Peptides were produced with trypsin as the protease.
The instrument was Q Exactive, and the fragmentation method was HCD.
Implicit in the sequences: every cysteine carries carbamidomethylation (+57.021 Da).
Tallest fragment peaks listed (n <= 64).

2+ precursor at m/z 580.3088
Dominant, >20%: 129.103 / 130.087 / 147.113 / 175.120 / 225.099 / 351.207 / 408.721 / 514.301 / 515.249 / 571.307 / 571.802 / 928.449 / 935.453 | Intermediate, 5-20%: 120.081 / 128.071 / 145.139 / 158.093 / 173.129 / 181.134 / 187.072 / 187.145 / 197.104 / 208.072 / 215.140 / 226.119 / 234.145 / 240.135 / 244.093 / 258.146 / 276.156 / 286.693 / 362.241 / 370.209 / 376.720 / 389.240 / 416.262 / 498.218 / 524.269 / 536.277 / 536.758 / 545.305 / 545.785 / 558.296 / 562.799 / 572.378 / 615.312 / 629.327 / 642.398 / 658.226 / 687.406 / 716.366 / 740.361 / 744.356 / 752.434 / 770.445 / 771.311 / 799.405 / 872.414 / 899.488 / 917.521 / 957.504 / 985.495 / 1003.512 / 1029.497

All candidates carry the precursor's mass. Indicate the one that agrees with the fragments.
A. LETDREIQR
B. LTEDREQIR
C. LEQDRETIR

LTEDREQIR, listed as B.

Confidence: 99%
Peak identities: 175.120 (y1); 416.262 (y3); 545.305 (y4); 351.207 (y5++); 408.721 (y6++); 215.140 (b2); 615.312 (b5); 744.356 (b6); 872.414 (b7); 985.495 (b8); 158.093 (y1-NH3); 799.405 (y6-NH3); 928.449 (y7-NH3); 1029.497 (y8-NH3); 515.249 (y8-NH3++); 187.145 (a2); 957.504 (a8); 571.307 (parent-H2O++)